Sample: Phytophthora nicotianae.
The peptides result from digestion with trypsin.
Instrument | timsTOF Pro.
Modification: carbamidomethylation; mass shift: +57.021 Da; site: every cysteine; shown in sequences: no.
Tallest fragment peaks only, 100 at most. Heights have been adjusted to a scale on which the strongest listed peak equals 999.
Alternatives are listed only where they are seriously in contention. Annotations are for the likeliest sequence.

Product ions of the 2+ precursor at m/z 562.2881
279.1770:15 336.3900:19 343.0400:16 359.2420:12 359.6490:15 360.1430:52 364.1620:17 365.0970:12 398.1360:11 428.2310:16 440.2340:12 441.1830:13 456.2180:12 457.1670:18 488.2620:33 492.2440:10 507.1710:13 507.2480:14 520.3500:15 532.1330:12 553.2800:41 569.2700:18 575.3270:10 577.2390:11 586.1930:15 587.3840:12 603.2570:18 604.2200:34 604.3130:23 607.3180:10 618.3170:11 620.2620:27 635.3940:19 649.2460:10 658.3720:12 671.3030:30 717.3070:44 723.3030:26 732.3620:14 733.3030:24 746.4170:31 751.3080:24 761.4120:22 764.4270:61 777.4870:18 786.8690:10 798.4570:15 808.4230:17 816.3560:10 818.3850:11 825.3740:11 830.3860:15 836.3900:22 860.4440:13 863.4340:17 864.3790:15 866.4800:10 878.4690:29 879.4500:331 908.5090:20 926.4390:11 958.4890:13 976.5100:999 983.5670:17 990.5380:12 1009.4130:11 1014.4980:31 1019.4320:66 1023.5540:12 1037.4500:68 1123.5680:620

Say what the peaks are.
y4: 520.3500
y6 +EN(+0.98): 764.4270
y7 +D: 879.4500
y7++: 440.2340
y8 +P: 976.5100
b5: 604.2200
b6 +F: 751.3080
b7 +L: 864.3790
y6-H2O: 746.4170
y8-H2O: 958.4890
b6-H2O: 733.3030
a6: 723.3030
a7: 836.3900
prec-H2O++: 553.2800
prec: 1123.5680

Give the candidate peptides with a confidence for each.
* FPDEN(+0.98)FLLK (probable, 95%)

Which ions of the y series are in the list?
y4, y6, y7 and y8.

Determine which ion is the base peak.
That peak, m/z 976.5100, is y8: the last 8 residues (PDENFLLK), charge 1+.

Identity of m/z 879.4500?
mz=879.4500; ion=y7; description=the last 7 residues (DENFLLK), charge 1+